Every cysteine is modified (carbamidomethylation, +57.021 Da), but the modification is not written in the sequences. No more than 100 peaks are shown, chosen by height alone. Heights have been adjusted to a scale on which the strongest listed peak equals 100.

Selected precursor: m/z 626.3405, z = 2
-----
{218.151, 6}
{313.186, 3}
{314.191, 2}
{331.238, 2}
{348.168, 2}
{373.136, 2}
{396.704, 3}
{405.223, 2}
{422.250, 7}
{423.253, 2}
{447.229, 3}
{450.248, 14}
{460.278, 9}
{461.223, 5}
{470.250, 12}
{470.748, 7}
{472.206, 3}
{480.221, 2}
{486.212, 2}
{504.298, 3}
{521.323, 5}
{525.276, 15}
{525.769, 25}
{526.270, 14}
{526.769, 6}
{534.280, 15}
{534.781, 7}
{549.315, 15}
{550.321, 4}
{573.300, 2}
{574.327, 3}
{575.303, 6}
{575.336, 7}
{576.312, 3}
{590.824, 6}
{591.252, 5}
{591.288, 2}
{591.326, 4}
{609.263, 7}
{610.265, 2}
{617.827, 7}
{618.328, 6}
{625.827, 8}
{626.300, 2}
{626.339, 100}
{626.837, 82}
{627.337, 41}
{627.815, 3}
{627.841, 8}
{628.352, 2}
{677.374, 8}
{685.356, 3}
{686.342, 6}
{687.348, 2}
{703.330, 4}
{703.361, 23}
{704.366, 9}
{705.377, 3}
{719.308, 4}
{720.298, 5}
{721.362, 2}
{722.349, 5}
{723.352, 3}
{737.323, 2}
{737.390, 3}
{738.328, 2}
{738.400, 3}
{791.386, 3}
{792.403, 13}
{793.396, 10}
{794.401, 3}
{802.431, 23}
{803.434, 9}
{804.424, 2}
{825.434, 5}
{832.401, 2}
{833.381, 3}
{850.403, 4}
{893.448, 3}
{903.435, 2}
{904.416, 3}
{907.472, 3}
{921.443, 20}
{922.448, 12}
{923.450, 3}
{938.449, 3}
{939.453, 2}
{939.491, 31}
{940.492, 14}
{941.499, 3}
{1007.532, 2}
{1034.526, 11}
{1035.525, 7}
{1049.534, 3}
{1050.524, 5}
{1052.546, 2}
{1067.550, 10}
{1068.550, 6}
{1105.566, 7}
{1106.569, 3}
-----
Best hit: unassigned
Observed mass: 1250.666 Da

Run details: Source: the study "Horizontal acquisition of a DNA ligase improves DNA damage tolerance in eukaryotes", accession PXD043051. The sample derives from Adineta vaga. Conditions of this sample: material: whole animal soluble protein extract. The protease here was trypsin. What were the spectra measured on? timsTOF Pro.